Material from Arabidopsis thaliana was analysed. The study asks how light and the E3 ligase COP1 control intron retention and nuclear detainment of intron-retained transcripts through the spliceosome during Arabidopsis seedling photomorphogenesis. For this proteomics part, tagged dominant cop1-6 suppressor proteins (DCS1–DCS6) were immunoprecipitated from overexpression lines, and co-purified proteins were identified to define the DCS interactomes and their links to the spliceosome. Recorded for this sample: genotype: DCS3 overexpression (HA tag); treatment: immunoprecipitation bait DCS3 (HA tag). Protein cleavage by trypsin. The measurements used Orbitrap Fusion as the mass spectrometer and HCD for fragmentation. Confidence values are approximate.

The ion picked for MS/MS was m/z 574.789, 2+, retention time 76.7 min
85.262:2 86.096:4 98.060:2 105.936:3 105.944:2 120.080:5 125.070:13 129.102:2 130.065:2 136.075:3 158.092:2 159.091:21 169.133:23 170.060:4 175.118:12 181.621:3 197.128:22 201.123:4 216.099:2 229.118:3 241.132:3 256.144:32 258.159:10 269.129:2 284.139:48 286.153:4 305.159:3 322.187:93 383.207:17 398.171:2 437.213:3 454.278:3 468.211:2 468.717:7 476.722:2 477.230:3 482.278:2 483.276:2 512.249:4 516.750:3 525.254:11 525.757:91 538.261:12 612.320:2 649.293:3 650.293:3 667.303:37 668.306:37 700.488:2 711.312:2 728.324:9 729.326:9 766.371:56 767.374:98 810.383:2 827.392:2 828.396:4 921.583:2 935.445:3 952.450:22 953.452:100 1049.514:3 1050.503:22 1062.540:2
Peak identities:
| m/z | ion |
|---|---|
| 175.118 | y(1) +R |
| 322.187 | y(2) +F |
| 437.213 | y(3) +D |
| 538.261 | y(4) +T |
| 667.303 | y(5) +E |
| 766.371 | y(6) +V |
| 952.450 | y(7) +W |
| 525.254 | y(8)^2 +P |
| 197.128 | b(2) +VP |
| 383.207 | b(3) +W |
| 482.278 | b(4) +V |
| 827.392 | b(7) +ETD |
| 158.092 | y(1)-NH3 |
| 305.159 | y(2)-NH3 |
| 649.293 | y(5)-H2O |
| 468.211 | y(7)-NH3^2 |
| 169.133 | a(2) |
| 454.278 | a(4) |
| 512.249 | int. PWVE |
| 728.324 | int. PWVETD |
| 120.080 | imm(F) |
| 159.091 | imm(W) |
Suggested sequence: VPWVETDFR - 99%
Modifications: none
Chemical formula: C54H77N13O15
Share of listed intensity explained: 40%
Bonds covered: 8 of 8
Cleavage: one end was not made by the enzyme
Residues the ladder does not order: none